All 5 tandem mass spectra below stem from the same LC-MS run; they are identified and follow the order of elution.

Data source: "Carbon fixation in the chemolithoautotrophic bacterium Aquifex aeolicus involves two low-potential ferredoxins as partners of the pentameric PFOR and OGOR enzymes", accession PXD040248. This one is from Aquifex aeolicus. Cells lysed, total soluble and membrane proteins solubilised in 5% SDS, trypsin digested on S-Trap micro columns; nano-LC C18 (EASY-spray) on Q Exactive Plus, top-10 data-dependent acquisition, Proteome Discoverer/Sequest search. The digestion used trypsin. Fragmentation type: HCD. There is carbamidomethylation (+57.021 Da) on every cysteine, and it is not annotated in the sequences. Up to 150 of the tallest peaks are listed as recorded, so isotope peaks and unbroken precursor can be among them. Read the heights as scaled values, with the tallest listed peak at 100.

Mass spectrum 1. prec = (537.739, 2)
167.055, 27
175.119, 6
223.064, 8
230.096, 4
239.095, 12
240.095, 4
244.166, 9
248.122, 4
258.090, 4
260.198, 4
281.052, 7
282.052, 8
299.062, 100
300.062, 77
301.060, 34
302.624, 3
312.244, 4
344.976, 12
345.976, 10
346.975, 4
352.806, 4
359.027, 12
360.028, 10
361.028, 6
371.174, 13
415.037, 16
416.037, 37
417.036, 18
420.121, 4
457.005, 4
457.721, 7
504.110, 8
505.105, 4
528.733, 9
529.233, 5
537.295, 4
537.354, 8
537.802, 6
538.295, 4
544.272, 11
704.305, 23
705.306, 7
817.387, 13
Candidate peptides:
1. CPLCGENPK, 99%
PTMs: only the fixed ones
Matched intensity: 18%
Bonds covered: 5 of 8
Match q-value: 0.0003
Order not shown by the fragments: G5-N7, P8-K9
Fragment assignments: y6 704.305, y7 817.387, b3 371.174, y5 544.272, p-18(2+) 528.733, y2 244.166, y8(2+) 457.721, y6 M+1 705.306, p-18(2+) M+1 529.233, a2 230.096, b2 258.090

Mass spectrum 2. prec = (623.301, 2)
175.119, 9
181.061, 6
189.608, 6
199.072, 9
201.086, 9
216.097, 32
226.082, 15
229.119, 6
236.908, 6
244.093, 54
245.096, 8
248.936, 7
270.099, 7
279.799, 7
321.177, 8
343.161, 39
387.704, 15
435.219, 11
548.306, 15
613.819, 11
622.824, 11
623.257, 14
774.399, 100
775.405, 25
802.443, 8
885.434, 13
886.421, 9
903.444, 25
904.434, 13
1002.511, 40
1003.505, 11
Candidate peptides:
1. NEVEPELNSSK, 99%
PTMs: none
Matched intensity: 76%
Bonds covered: 6 of 10
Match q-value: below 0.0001
Order not shown by the fragments: N1-E2, P5-E6, S9-K11
Fragment assignments: y7 774.399, b2 244.093, y9 1002.511, b3 343.161, a2 216.097, y8 903.444, y7 M+1 775.405, b2-18 226.082, y7(2+) 387.704, y5 548.306, y8-18 885.434, y4 435.219, y8-17 886.421, y3 321.177, b2 M+1 245.096, EV internal 229.119

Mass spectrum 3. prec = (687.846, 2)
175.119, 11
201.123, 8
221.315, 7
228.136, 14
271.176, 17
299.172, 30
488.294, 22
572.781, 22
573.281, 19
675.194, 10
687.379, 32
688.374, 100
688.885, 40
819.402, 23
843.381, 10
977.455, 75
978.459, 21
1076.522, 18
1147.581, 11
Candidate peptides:
1. VGAAVGTGEETLDR, 90%
PTMs: none
Matched intensity: 38%
Bonds covered: 4 of 13
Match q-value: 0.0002
Order not shown by the fragments: V1-A3, G6-D13
Fragment assignments: y9 977.455, b4 299.172, y9 M+1 978.459, y10 1076.522, a4 271.176, b3 228.136, y1 175.119

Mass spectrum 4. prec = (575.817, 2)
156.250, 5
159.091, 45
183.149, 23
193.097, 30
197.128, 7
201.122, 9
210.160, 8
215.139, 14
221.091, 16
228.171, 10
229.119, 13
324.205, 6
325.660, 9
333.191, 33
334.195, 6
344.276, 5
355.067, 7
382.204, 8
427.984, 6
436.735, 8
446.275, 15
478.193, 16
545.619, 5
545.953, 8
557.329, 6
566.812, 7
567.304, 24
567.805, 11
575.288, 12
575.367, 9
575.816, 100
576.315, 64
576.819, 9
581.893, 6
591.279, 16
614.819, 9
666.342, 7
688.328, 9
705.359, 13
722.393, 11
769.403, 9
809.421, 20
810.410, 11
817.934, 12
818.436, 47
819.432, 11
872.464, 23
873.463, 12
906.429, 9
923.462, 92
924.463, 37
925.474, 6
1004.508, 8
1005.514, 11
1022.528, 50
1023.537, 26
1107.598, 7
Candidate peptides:
1. KVNSFELWK, 99%
PTMs: none
Matched intensity: 69%
Bonds covered: 7 of 8
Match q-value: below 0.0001
Order not shown by the fragments: F5-E6
Fragment assignments: p(2+) 575.816, y7 923.462, p(2+) M+1 576.315, y8 1022.528, b7 818.436, Imm-W 159.091, y7 M+1 924.463, y2 333.191, y8 M+1 1023.537, p-17(2+) 567.304, y6 809.421, NSFE internal 478.193, y3 446.275, b6 705.359, y8-17 1005.514, p-17(2+) M+1 567.805, y5 722.393, b7 M+1 819.432, b2 228.171, y7-17 906.429, p(2+) M+2 576.819, b6-17 688.328, b2-18 210.160, b8 1004.508, p-18(2+) 566.812, y7 M+2 925.474, y2 M+1 334.195, b3-18 324.205

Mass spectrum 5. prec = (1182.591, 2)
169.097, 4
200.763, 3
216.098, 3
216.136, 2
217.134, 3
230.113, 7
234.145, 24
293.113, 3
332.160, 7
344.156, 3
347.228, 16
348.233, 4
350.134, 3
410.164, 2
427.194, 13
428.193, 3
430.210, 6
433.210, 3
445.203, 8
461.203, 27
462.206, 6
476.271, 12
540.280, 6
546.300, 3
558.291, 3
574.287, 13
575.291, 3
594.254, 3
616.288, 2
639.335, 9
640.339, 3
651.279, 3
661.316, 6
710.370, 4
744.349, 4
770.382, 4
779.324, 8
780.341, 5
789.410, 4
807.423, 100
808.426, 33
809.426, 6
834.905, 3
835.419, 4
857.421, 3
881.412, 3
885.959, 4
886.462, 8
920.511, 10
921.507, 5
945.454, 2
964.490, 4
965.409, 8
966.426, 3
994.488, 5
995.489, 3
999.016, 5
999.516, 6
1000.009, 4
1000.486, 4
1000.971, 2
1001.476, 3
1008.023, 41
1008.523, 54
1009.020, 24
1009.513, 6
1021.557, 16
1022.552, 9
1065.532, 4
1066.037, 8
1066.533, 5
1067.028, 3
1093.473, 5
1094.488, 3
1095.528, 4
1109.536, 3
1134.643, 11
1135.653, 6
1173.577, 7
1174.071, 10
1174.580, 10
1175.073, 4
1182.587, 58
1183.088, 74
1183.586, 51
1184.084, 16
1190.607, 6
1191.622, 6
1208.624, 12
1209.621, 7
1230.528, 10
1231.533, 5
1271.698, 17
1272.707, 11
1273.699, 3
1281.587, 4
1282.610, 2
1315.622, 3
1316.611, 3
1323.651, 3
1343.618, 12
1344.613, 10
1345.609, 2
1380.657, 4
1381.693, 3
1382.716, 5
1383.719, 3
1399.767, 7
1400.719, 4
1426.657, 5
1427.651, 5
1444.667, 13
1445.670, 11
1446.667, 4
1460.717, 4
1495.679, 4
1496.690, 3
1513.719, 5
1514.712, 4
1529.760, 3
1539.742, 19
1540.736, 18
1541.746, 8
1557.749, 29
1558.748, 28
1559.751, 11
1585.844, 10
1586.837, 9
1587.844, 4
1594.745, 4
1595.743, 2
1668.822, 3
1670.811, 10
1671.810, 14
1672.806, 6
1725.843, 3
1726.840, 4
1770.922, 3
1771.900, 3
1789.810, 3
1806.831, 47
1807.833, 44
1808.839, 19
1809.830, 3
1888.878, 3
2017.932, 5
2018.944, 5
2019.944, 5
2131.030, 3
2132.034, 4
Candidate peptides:
1. FSDPFGQWQHLTIPAYEISK, 99%
PTMs: none
Matched intensity: 76%
Bonds covered: 17 of 19
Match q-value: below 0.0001
Order not shown by the fragments: F1-S2, P4-F5
Fragment assignments: y7 807.423, p(2+) M+1 1183.088, p(2+) 1182.587, y17(2+) M+1 1008.523, p(2+) M+2 1183.586, y17(2+) 1008.023, y7 M+1 808.426, b13 1557.749, b13 M+1 1558.748, PAYE internal 461.203, y17(2+) M+2 1009.020, y2 234.145, b13-18 1539.742, b13-18 M+1 1540.736, y11 1271.698, y3 347.228, y9 1021.557, p(2+) M+3 1184.084, b12 1444.667, PAYEI internal 574.287, y4 476.271, b11 1343.618, b13 M+2 1559.751, b12 M+1 1445.670, y10 1134.643, y11 M+1 1272.707, p-17(2+) 1174.071, b11 M+1 1344.613, y8 920.511, b10 1230.528, p-17(2+) M+1 1174.580, y13 1585.844, y5 639.335, y9 M+1 1022.552, y13 M+1 1586.837, y15(2+) M+1 886.462, y18(2+) M+1 1066.037, b8 965.409, b13-18 M+2 1541.746, PAY internal 332.160, y12 1399.767, p-18(2+) 1173.577, y10 M+1 1135.653, PFGQ internal 430.210, PAYEIS internal 661.316, y17-18(2+) M+1 999.516, PAYE internal M+1 462.206, y17(2+) M+3 1009.513, y7 M+2 809.426, b12-17 1427.651, b12-18 1426.657, b17 M+1 2018.944, b10 M+1 1231.533, y8 M+1 921.507, y17-18(2+) 999.016, b17 2017.932, b17 M+2 2019.944, y12-17 1382.716, y18(2+) M+2 1066.533, b9 1093.473, p-17(2+) M+2 1175.073, PA internal 169.097, y15(2+) 885.959, PFGQWQ internal 744.349, y17-18(2+) M+2 1000.009, y13 M+2 1587.844, y18(2+) 1065.532, b12 M+2 1446.667, y7-18 789.410, b18 M+1 2132.034, b15 M+1 1726.840, y6 710.370, y3 M+1 348.233, b13-18(2+) 770.382, a11 1315.622, b3 350.134, YE internal 293.113, b18 2131.030, y15 1770.922, a13 1529.760, b19(2+) 1109.536, b15 1725.843, PAYEI internal M+1 575.291, y12-17 M+1 1383.719, b17-17(2+) M+1 1001.476, b6 651.279, y18(2+) M+3 1067.028, b16 1888.878, b5 594.254, y5 M+1 640.339, b11 M+2 1345.609, y2-18 216.136, b17-17(2+) 1000.971, PFGQW internal 616.288